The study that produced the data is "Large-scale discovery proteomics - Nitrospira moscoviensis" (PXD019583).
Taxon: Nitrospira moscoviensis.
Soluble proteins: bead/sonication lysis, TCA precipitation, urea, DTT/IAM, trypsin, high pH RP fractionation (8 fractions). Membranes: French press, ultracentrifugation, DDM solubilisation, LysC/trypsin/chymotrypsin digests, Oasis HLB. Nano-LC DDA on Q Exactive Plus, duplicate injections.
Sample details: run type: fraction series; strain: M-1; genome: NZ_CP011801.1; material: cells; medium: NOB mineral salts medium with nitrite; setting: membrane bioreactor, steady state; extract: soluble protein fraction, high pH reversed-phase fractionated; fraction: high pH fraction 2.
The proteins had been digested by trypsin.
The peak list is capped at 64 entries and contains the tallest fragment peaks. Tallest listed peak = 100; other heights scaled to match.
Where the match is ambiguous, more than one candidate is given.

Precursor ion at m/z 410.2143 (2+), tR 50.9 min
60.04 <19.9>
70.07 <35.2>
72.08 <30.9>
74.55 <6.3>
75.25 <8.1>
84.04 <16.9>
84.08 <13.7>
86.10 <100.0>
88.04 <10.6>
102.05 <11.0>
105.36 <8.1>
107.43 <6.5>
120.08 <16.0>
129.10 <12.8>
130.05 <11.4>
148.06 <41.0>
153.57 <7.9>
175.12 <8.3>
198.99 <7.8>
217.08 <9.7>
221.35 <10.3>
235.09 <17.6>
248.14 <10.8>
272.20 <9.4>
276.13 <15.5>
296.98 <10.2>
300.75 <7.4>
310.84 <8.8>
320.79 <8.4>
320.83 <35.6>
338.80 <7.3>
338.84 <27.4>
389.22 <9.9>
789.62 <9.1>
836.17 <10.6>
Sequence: QFIPVSE (confidence 80%); alternatively anything else (confidence 20%)
Matched peaks:
60.04 → imm. S
70.07 → imm. P
72.08 → imm. V
84.04 → imm. E-18
86.10 → imm. L/I
102.05 → imm. E
120.08 → imm. F
130.05 → y1-18
148.06 → y1
217.08 → y2-18
235.09 → y2
248.14 → a2
276.13 → b2
389.22 → b3